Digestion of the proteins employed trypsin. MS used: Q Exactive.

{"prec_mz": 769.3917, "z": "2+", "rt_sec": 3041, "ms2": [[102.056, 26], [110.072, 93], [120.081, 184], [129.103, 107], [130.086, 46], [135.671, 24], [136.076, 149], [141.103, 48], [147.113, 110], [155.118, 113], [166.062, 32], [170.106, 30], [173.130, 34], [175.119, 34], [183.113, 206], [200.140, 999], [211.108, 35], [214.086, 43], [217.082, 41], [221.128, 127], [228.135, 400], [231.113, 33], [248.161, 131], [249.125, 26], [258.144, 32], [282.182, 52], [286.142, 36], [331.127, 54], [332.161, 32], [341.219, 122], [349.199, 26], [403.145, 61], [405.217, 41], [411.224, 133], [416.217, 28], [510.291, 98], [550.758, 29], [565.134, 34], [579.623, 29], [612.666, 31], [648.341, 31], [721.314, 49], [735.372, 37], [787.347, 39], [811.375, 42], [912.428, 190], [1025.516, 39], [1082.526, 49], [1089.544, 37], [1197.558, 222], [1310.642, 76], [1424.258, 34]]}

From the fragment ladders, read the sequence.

A precursor at m/z 769.3917 with charge 2+ means a neutral mass of 1536.769 Da.

Reading from the C-terminal end, the y series starts at water plus a proton (19.018):
y1 147.113: +128.095 = K
y2 248.161: +101.048 = T
y3 411.224: +163.063 = Y
y4 510.291: +99.067 = V
y? 811.375: +301.084 = a gap (residues unknown)
y? 912.428: +101.053 = T
y? 1025.516: +113.088 = L/I
y? 1082.526: +57.010 = G
y? 1197.558: +115.032 = D
y? 1310.642: +113.084 = L/I
Subtract the last y ion from the whole peptide (MH+): 227.13 = a gap consistent with A + R, or L/I + N, or Q + V

Stepping through the b ions from the N-terminus, beginning from a proton (1.007):
b2 228.135: +227.128 = a gap consistent with A + R, or L/I + N, or Q + V
b3 341.219: +113.084 = L/I

Sequence with mass gaps: [gap 227.128]LDGLT[gap 301.084]VYTK. L is written for L/I.

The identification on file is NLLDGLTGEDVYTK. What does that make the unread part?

Gap 227.128 -> NL (227.127)
Gap 301.084 -> GED (301.091)
The peptide's calculated mass is 1536.767 Da.

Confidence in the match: very high, 99%
Ion assignments: 102.056 = imm. E, 129.103 = y1-H2O, 130.086 = y1-NH3, 136.076 = imm. Y, 147.113 = y1, 200.140 = a2, 211.108 = b2-NH3, 228.135 = b2, 248.161 = y2, 286.142 = internal LDG, 341.219 = b3, 403.145 = internal TGED, 411.224 = y3, 510.291 = y4, 811.375 = y7, 912.428 = y8, 1025.516 = y9, 1082.526 = y10, 1197.558 = y11, 1310.642 = y12